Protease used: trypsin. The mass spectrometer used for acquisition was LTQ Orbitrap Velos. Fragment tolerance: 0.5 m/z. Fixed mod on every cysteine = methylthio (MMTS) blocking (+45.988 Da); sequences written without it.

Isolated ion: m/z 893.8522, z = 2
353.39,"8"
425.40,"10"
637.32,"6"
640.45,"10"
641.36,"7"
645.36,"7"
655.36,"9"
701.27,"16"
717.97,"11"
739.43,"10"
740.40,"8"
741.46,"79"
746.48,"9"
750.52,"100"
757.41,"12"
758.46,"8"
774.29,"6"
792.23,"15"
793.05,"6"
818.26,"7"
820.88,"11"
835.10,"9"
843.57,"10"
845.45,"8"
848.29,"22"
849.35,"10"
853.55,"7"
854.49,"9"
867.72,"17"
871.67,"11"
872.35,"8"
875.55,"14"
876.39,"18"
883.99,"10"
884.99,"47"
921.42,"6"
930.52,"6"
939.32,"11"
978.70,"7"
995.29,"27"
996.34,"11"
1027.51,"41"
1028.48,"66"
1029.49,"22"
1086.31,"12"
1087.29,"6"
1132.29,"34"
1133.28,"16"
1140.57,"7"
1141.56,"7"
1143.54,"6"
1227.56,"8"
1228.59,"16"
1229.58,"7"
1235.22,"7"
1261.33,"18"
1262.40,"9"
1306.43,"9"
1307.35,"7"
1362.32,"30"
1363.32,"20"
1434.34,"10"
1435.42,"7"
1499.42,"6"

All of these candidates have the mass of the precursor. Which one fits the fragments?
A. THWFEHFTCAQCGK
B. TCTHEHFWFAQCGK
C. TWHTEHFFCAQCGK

Option C. How many b and y ions match? 12 for A, 10 for B and 20 for C.

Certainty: 0.99
Peak labels:
- b5-H2O, 637.32
- b5, 655.36
- y6, 701.27
- y12-H2O++, 741.46
- y12++, 750.52
- b6-H2O, 774.29
- b6, 792.23
- b6 isotope, 793.05
- b13++, 820.88
- y13++, 843.57
- y7, 848.29
- y7 isotope, 849.35
- prec-H2O++, 884.99
- b7-H2O, 921.42
- b7, 939.32
- y8, 995.29
- y8 isotope, 996.34
- b8, 1086.31
- b8 isotope, 1087.29
- y9, 1132.29
- y9 isotope, 1133.28
- y10, 1261.33
- y10 isotope, 1262.40
- b10, 1306.43
- b10 isotope, 1307.35
- y11, 1362.32
- y11 isotope, 1363.32
- b11, 1434.34
- b11 isotope, 1435.42
- y12, 1499.42